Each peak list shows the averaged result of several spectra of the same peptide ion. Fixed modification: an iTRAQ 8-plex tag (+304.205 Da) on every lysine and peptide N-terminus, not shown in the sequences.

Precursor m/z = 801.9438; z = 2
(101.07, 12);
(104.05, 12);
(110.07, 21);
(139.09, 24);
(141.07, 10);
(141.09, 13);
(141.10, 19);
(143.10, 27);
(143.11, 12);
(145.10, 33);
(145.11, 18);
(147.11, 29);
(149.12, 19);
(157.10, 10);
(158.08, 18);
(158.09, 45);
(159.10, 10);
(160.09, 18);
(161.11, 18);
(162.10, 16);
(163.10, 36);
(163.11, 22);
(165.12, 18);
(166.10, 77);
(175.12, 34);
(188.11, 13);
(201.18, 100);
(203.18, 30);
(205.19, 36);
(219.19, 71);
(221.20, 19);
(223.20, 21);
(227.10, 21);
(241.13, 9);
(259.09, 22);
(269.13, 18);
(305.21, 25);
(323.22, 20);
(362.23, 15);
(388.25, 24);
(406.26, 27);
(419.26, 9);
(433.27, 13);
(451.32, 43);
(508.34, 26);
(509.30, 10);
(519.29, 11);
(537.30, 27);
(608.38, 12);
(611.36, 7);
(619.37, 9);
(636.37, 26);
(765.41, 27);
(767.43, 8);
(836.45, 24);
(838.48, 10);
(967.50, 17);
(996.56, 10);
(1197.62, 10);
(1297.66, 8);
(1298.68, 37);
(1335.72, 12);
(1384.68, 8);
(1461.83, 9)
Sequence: TMVEAMQGK, high, 99%
Formula: C54[13C]14H119N17[15N]2O20S2
Backbone bonds with an ion: 8 of 8
Peaks accounted for: 451.32 = y1; 765.41 = b4; 537.30 = b2; 406.26 = b1; 508.34 = y2; 636.37 = b3; 305.21 = cleaved tag; 836.45 = b5; 967.50 = b6; 608.38 = a3; 101.07 = imm. Q; 104.05 = imm. M; 519.29 = b2-H2O; 838.48 = y5; 1197.62 = y8; 509.30 = a2; 619.37 = y3-NH3; 767.43 = y4

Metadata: Sample species: Escherichia coli. Fragmentation by HCD.